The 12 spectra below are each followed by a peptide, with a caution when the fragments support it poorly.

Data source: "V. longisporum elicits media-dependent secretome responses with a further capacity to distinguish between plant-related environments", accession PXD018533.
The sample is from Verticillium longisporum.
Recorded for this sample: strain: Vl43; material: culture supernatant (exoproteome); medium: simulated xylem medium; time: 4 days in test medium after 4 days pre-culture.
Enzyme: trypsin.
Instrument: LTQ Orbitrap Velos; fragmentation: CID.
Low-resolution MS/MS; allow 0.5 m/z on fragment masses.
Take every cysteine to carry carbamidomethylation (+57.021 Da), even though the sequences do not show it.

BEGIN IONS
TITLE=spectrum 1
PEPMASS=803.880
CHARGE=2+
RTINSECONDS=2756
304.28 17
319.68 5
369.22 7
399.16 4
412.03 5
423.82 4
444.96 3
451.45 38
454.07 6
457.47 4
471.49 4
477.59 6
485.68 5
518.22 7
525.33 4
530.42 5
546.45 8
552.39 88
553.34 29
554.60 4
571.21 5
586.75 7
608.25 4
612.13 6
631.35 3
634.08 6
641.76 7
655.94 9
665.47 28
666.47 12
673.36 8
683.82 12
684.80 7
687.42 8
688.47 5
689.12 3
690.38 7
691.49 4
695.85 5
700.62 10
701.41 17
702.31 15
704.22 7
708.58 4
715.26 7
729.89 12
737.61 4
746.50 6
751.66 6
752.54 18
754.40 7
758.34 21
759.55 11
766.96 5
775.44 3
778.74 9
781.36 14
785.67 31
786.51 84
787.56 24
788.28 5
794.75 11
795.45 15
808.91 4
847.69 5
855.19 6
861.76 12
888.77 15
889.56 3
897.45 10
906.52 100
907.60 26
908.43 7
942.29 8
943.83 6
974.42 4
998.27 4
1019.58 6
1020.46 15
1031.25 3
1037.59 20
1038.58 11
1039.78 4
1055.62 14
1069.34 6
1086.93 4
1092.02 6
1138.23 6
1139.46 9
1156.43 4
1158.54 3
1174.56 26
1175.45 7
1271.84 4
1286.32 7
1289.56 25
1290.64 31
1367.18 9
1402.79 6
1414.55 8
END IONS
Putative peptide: GFIDN[-17.0265]GNPGSITFER - 75%
Marked peaks: 906.52 y8, 552.39 y4, 451.45 y3, 553.34 y4 13C, 665.47 y5, 907.60 y8 13C, 1174.56 y11, 1289.56 y12, 1037.59 b11-H2O, 752.54 y6, 304.28 y2, 701.41 b7, 781.36 b8-NH3, 1055.62 b11, 666.47 y5 13C, 673.36 a7, 1175.45 y11 13C, 1402.79 y13, 530.42 b5, 775.44 y14++

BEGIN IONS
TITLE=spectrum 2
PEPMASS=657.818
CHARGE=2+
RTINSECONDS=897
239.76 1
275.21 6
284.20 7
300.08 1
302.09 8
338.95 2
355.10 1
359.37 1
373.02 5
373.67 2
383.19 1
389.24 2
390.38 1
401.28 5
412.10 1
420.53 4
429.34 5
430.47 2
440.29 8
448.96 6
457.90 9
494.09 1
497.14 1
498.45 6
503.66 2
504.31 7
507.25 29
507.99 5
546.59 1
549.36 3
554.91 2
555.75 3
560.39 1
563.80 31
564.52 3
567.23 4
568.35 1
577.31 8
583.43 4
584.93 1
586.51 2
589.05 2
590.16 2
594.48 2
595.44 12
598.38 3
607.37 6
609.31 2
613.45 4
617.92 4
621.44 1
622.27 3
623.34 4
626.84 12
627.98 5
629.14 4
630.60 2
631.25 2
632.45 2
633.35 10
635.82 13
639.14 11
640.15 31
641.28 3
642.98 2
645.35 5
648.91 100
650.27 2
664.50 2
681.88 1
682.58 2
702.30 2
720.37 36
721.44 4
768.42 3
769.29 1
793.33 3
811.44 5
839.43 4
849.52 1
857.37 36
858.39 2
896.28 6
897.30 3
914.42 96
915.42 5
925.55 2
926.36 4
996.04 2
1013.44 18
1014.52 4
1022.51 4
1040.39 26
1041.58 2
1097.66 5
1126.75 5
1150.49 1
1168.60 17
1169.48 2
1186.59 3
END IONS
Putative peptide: TSLVGHSENN[+0.9840]GAK - 90%; TSLVGHSEN[+0.9840]NGAK - 5%
Intensity explained: 68%
Marked peaks for the first candidate: 648.91 precursor-H2O++, 914.42 y9, 857.37 y8, 720.37 y7, 563.80 y11++, 507.25 y10++, 1040.39 b10, 1013.44 y10, 1168.60 b12, 595.44 b6, 633.35 y6, 457.90 y9++, 577.31 b6-H2O, 440.29 b5-H2O, 284.20 b3-H2O, 504.31 y5, 607.37 y12++, 275.21 y3, 811.44 b8, 915.42 y9 13C, 1097.66 b11, 401.28 b4, 839.43 y8-H2O, 721.44 y7 13C, 1014.52 y10 13C, 1022.51 b10-H2O, 793.33 b8-H2O, 925.55 b9, 1041.58 b10 13C, 1169.48 b12 13C, 858.39 y8 13C

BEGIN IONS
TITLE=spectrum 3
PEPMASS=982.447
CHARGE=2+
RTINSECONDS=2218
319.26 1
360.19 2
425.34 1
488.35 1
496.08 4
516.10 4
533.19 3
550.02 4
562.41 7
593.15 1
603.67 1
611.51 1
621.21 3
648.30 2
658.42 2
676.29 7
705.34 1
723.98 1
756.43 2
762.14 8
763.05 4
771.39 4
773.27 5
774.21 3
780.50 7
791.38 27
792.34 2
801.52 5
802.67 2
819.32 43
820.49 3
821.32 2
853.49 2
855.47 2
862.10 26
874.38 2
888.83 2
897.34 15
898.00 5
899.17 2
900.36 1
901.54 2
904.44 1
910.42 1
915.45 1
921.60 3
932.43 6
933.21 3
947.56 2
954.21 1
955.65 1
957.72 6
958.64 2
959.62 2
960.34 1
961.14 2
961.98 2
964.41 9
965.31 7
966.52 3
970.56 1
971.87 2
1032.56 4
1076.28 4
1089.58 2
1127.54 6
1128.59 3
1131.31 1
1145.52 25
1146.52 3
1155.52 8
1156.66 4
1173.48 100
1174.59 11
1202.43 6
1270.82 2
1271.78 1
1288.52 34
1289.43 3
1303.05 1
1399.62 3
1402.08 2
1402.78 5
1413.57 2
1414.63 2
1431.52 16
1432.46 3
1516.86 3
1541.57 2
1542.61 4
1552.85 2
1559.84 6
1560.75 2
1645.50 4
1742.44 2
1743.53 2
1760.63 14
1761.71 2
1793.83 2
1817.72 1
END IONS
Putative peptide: GIAYQE[+14.0157]DPSGLGGE[+14.0157]NEDGK - 90%
Intensity explained: 75%
Marked peaks: 1173.48 y12, 819.32 y8, 1288.52 y13, 791.38 b7, 862.10 y16++, 1145.52 b11, 1431.52 y14, 897.34 y17++, 1760.63 b17, 1174.59 y12 13C, 1155.52 y12-H2O, 762.14 y7, 676.29 b6, 780.50 y15++, 562.41 y5, 932.43 y9, 1559.84 y15, 1127.54 b11-H2O, 1202.43 b12, 773.27 b7-H2O, 1402.78 b14, 1542.61 y15-NH3, 763.05 y7 13C, 516.10 b5-NH3, 1032.56 b10, 1645.50 b16, 1156.66 y12-H2O 13C, 820.49 y8 13C, 1146.52 b11 13C, 1432.46 y14 13C, 1289.43 y13 13C, 533.19 b5, 1413.57 y14-H2O, 1560.75 y15 13C, 1761.71 b17 13C, 792.34 b7 13C

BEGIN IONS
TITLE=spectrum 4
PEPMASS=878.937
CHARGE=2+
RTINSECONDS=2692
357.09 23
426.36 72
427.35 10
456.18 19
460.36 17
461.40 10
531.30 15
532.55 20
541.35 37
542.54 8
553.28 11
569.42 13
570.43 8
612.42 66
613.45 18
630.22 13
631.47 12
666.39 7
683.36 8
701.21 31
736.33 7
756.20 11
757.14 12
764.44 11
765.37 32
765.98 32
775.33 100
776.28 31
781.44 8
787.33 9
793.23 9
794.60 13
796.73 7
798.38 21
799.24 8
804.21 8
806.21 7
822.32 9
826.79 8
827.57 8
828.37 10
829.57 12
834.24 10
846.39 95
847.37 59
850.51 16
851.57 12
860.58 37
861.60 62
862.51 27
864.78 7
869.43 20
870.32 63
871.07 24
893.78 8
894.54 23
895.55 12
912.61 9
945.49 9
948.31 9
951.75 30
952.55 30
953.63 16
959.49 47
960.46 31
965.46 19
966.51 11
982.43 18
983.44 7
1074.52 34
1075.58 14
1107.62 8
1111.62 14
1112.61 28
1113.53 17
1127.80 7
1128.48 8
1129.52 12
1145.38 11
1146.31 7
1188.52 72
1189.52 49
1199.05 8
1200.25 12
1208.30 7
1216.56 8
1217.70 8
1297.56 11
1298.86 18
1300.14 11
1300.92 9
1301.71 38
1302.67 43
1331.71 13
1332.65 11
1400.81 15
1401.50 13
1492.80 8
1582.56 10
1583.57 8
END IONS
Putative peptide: NLEVLNDIAYAN[+0.9840]GGHR - 95%
Intensity explained: 57%
Marked peaks: 775.33 y7, 846.39 y8, 426.36 y4, 1188.52 y11, 612.42 y6, 870.32 precursor-H2O++, 847.37 y8 13C, 1189.52 y11 13C, 959.49 y9, 1301.71 y12, 541.35 y5, 1074.52 y10, 765.37 y14++, 701.21 y13++, 776.28 y7 13C, 960.46 y9 13C, 357.09 b3, 894.54 b8-NH3, 798.38 b7, 965.46 b9-NH3, 456.18 b4, 613.45 y6 13C, 982.43 b9, 1400.81 y13, 1075.58 y10 13C, 569.42 b5, 1331.71 b12, 895.55 b8-NH3 13C, 1332.65 b12 13C, 966.51 b9-NH3 13C, 427.35 y4 13C, 1216.56 b11, 683.36 b6, 799.24 b7 13C, 781.44 b7-NH3, 542.54 y5 13C, 666.39 b6-NH3, 983.44 b9 13C

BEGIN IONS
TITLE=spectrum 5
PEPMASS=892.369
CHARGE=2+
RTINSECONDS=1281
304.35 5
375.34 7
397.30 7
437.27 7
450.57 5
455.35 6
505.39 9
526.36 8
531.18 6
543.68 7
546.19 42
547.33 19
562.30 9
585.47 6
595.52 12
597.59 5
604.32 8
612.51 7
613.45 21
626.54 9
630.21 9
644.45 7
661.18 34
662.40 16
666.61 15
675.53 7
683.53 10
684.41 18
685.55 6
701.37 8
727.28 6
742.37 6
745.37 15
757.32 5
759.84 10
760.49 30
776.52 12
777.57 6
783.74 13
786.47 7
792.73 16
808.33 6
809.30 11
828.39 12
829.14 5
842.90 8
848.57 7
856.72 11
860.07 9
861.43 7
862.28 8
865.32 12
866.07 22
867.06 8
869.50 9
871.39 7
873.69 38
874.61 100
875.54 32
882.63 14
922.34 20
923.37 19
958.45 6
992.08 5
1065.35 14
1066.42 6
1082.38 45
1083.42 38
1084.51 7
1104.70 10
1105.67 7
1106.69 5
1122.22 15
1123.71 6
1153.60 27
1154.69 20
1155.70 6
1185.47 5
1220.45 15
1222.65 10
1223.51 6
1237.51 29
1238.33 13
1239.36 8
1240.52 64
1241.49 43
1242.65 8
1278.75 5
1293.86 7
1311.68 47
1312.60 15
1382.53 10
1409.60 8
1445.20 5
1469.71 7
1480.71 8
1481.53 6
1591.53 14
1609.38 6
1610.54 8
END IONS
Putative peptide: AQNSAASACNFDGN[+0.9840]AER - 55%; AQNSAASACN[+0.9840]FDGNAER - 30%; AQN[+0.9840]SAASACNFDGNAER - 5%
Marked peaks for the first candidate: 1241.49 y11, 1083.42 y9, 1237.51 b12, 923.37 y8, 684.41 b8-NH3, 1220.45 b12-NH3, 1591.53 b16-H2O, 1238.33 b12 13C, 809.30 y7, 630.21 b7, 701.37 b8, 526.36 b6-NH3, 1480.71 b15, 1242.65 y11 13C, 1409.60 b14, 375.34 y3, 1084.51 y9 13C, 861.43 b9, 685.55 b8-NH3 13C, 958.45 b10-NH3, 455.35 b5-NH3, 1481.53 b15 13C

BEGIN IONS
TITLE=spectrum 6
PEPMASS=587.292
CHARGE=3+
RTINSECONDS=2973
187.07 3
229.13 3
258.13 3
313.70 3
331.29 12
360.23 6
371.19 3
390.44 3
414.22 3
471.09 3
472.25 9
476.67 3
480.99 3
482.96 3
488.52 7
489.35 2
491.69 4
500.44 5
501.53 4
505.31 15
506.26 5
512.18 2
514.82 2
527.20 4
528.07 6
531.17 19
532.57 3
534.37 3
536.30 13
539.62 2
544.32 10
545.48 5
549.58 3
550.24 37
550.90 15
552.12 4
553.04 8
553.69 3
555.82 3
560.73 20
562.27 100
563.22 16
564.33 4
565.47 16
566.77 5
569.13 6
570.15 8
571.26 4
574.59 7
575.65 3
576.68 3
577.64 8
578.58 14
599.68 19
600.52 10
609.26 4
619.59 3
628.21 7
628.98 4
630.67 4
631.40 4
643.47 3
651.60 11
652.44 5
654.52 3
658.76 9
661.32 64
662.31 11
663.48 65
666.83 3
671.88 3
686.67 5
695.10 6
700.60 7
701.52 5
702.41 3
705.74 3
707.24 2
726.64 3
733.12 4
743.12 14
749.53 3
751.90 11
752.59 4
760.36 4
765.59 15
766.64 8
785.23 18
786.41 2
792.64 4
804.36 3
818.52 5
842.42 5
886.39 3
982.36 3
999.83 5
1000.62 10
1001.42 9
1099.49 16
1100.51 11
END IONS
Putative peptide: AWIEN[+0.9840]GITNVVGDNTR - 90%
Intensity explained: 45%
Marked peaks: 562.27 y5, 661.32 y6, 550.24 b10++, 599.68 b11++, 785.23 b7, 563.22 y5 13C, 1099.49 b10, 505.31 y4, 743.12 b14++ or y14-H2O++, 331.29 y6++, 1100.51 b10 13C, 662.31 y6 13C, 751.90 y14++, 1000.62 b9, 544.32 y5-H2O, 472.25 a4, 506.26 y4 13C, 760.36 y7, 371.19 b3, 886.39 b8, 786.41 b7 13C

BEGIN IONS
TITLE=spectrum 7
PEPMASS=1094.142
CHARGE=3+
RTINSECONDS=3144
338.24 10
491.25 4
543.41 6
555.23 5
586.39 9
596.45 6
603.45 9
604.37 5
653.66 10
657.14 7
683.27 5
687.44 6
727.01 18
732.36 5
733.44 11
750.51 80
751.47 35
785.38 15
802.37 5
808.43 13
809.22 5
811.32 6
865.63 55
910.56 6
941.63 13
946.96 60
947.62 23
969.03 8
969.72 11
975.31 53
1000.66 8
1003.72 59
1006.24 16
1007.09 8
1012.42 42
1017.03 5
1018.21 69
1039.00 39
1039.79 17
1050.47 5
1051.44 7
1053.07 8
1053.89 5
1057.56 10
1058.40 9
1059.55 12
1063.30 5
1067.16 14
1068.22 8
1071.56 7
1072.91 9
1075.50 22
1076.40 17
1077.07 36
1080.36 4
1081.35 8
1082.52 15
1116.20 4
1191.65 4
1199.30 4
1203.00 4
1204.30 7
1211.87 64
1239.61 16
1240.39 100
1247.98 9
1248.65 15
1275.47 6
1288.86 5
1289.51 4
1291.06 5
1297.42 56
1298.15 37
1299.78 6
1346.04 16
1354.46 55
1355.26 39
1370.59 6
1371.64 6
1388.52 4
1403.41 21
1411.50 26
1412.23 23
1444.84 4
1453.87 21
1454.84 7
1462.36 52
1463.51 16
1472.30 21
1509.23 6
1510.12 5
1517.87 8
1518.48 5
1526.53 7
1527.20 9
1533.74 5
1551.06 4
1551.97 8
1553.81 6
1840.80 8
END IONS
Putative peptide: DIETNNN[+0.9840]GPFTALYNYM[+15.9949]NSGHVQTEDYR - 85%
Intensity explained: 53%
Marked peaks: 1240.39 y21++, 1018.21 y26+++, 1211.87 y20++, 946.96 y15++, 1003.72 y16++, 1297.42 y22++, 1354.46 y23++, 865.63 y14++ or y22+++, 975.31 y25+++, 1462.36 y25++, 1039.00 y17++, 1411.50 y24++, 1075.50 a10, 1472.30 b26++, 727.01 y12++ or y18+++, 1346.04 y23-NH3++ or y23-H2O++, 785.38 b7-NH3, 941.63 y24+++, 808.43 y13++ or y20+++, 338.24 y2, 811.32 y6, 1553.81 b27++, 687.44 b6, 1370.59 b13-H2O, 910.56 y7, 1275.47 b12, 1299.78 b23++, 596.45 y10++, 555.23 b5-H2O, 683.27 y5, 1533.74 b14-H2O, 802.37 b7, 1388.52 b13, 1191.65 y10

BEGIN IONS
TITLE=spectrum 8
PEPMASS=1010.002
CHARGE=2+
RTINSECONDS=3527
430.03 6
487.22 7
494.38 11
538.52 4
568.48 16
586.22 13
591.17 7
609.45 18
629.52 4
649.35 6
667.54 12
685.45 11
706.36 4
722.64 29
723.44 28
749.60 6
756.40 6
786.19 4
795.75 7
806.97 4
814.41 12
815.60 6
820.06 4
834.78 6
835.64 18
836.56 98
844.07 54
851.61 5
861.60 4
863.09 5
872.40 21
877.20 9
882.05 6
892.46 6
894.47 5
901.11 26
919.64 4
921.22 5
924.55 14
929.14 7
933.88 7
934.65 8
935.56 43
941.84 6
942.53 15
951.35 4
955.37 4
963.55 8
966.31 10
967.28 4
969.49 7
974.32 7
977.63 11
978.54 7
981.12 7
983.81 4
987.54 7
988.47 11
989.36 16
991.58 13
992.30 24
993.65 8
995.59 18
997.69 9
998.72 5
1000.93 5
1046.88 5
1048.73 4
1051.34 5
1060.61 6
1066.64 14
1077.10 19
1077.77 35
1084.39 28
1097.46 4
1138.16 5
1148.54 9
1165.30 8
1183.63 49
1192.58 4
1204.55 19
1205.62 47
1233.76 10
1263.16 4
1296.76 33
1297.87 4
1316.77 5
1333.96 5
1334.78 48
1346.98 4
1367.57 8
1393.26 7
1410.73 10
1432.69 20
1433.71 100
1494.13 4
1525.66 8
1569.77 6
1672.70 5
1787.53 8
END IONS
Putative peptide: FAGGPGVVEGAAAVINN[+0.9840]FDGR - 95%
Intensity explained: 61%
Marked peaks: 1433.71 y14, 836.56 y7, 844.07 y17++, 1183.63 b14, 1334.78 y13, 1205.62 y12, 935.56 y8, 1077.77 y10, 1296.76 b15, 1084.39 b13, 901.11 y19++, 872.40 y18++, 609.45 y5, 995.59 b12-H2O, 568.48 b7-H2O, 942.53 b11, 1066.64 b13-H2O, 924.55 b11-H2O, 586.22 b7, 814.41 b9, 667.54 b8-H2O, 494.38 y4, 685.45 b8, 988.47 y9-H2O, 1410.73 b16, 1148.54 y11, 1525.66 b17, 487.22 b6, 815.60 b9 13C, 1060.61 y10-NH3, 1316.77 y13-H2O, 1672.70 b18, 706.36 y6-NH3, 1297.87 b15 13C

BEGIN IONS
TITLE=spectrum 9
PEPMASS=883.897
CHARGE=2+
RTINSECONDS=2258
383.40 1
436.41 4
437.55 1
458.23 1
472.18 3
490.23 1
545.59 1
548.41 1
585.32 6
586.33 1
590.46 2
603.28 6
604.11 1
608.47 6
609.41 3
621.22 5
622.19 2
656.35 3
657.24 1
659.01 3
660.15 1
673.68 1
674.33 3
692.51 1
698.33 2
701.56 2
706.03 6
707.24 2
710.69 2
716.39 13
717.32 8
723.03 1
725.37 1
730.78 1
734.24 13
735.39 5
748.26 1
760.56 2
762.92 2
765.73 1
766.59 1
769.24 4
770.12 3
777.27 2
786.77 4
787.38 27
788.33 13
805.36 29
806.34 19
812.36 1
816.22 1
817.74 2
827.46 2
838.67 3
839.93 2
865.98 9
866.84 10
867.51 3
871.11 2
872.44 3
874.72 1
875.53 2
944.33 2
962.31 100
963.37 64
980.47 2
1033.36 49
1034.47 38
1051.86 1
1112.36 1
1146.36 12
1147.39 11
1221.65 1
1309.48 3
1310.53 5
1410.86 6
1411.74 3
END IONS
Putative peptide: GSVITYIAPCN[-17.0265]GDCTR - 70%
Marked peaks: 962.31 y8, 963.37 y8 13C, 1033.36 y9, 1034.47 y9 13C, 805.36 b8, 787.38 b8-H2O, 806.34 b8 13C, 788.33 b8-H2O 13C, 716.39 b7-H2O, 734.24 b7, 1146.36 y10, 603.28 b6-H2O, 706.03 y12++, 735.39 b7 13C, 621.22 b6, 436.41 y3, 1309.48 y11, 622.19 b6 13C, 604.11 b6-H2O 13C, 437.55 y3 13C

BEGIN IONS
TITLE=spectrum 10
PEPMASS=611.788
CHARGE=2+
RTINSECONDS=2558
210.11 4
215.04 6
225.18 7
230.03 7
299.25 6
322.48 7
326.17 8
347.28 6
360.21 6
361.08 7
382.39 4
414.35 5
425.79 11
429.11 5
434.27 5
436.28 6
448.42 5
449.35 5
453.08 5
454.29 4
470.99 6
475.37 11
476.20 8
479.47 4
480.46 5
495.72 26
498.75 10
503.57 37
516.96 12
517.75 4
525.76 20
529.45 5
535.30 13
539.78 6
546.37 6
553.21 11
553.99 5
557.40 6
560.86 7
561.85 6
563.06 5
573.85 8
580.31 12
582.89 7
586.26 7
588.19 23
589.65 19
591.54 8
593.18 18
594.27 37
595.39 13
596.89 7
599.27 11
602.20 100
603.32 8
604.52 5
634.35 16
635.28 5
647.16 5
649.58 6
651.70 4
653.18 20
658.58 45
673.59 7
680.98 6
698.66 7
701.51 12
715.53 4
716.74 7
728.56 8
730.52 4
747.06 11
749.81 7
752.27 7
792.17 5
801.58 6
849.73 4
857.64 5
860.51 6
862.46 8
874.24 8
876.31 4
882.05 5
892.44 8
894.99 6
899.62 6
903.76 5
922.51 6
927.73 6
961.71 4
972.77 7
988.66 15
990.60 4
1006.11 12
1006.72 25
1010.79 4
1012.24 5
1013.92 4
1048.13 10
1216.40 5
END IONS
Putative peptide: GDFN[+0.9840]SLLDNAR - 35%; GDFNSLLDN[+0.9840]AR - 15%
Marked peaks for the first candidate: 588.19 y5, 525.76 y9++, 516.96 y9-H2O++, 701.51 y6, 475.37 y4, 360.21 y3, 730.52 b7-H2O

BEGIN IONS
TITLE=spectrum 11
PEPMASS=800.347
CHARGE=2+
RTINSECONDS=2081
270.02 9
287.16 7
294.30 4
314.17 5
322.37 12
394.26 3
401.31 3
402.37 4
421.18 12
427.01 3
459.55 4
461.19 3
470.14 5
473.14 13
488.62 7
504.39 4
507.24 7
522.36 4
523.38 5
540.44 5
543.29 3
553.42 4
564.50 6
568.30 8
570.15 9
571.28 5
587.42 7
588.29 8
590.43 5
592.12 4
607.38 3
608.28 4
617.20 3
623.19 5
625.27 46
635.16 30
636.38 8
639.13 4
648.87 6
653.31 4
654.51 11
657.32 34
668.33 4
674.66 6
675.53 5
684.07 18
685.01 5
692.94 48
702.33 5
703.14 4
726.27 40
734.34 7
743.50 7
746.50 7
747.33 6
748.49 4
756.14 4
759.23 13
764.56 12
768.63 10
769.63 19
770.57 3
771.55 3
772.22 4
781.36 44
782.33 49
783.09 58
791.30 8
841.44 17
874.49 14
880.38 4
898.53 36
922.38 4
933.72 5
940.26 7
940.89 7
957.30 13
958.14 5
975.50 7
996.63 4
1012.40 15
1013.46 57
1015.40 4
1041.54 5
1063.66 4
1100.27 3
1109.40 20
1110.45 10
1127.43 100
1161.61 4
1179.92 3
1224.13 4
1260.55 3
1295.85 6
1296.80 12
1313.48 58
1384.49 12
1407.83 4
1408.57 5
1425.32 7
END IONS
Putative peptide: NTAWNN[+0.9840]GDTGFVM[+15.9949]R - 85%; NTAWN[+0.9840]NGDTGFVM[+15.9949]R - 15%
Intensity explained: 55%
Marked peaks for the first candidate: 1127.43 y10, 1313.48 y11, 1013.46 y9, 692.94 y12++, 625.27 y5, 726.27 y6, 898.53 y8, 657.32 y11++, 1109.40 y10-H2O, 684.07 b6-H2O or y12-H2O++, 841.44 y7, 874.49 b8, 473.14 b4, 957.30 b9-H2O, 759.23 b7, 1384.49 y12, 322.37 y2, 421.18 y3, 1110.45 y10-H2O 13C, 570.15 b5-NH3, 270.02 b3-NH3, 791.30 precursor-H2O++, 568.30 y4, 975.50 b9, 287.16 b3, 958.14 b9-H2O 13C, 702.33 b6, 1408.57 b13-NH3, 880.38 y8-H2O, 1015.40 b10-NH3, 608.28 y5-NH3, 1260.55 b12-H2O

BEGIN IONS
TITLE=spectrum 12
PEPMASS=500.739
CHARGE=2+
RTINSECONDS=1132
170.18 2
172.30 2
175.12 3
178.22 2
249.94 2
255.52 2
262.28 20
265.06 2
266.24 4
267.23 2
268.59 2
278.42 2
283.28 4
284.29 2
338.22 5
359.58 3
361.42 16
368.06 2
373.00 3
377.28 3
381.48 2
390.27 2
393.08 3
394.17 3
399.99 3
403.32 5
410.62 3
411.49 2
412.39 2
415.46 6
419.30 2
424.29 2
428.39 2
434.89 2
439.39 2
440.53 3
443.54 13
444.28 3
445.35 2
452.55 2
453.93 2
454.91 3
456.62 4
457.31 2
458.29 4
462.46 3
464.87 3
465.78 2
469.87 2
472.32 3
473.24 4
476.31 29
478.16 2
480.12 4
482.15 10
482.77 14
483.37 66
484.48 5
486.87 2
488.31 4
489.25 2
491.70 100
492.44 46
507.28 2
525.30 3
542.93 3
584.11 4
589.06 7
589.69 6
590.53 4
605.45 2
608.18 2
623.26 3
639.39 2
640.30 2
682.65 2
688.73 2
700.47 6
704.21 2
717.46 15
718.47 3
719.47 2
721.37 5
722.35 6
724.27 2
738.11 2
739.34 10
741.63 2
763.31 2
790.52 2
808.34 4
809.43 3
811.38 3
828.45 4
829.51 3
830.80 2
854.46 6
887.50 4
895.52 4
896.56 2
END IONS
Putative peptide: not identified